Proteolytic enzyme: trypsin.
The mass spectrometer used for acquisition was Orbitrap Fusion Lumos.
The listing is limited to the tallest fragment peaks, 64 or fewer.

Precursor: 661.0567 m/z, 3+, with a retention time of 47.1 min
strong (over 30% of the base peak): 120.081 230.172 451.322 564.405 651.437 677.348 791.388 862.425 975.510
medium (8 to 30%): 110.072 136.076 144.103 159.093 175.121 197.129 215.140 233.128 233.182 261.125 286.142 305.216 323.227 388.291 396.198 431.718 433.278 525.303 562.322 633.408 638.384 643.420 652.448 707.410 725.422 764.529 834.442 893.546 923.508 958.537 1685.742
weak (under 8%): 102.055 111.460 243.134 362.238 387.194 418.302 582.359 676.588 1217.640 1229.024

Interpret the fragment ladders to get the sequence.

The precursor is at m/z 661.0567, its charge is 3+, and its neutral mass is 1980.148 Da.

From a start of water plus a proton (19.018), the y ions read from the C-terminal end:
y1 451.322: +432.304 = K(+304.21)
y2 564.405: +113.083 = L/I
y3 651.437: +87.032 = S
y4 764.529: +113.092 = L/I
From the last y ion up to MH+: 1216.63 = an unresolved gap

b ladder as read from the N-terminus, with a proton (1.007) as the base:
b1 433.278: +432.271 = Q with the terminal +304.21
b2 562.322: +129.044 = E
b3 677.348: +115.026 = D
b4 791.388: +114.040 = N
b5 862.425: +71.037 = A
b6 975.510: +113.085 = L/I
b8 1217.640: +242.130 = possibly E + L/I

So far the sequence reads (+304.21)-QEDNAL<242.130>LSLK(+304.21), with masses in place of the unread parts. Read L as L or I.

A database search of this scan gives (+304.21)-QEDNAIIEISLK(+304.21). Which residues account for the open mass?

242.130: IE, 242.127 by calculation
Calculated mass 1980.139 Da; observed 1980.148 Da.

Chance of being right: 99%
Assignments: 451.322 = y1 +K(+304.21) | 564.405 = y2 +L | 651.437 = y3 +S | 764.529 = y4 +I | 433.278 = b1 +(+304.21)-Q | 562.322 = b2 +E | 677.348 = b3 +D | 791.388 = b4 +N | 862.425 = b5 +A | 975.510 = b6 +I | 1217.640 = b8 +IE | 215.140 = internal IE-CO | 243.134 = internal IE | 102.055 = imm(E) | 305.216 = whole tag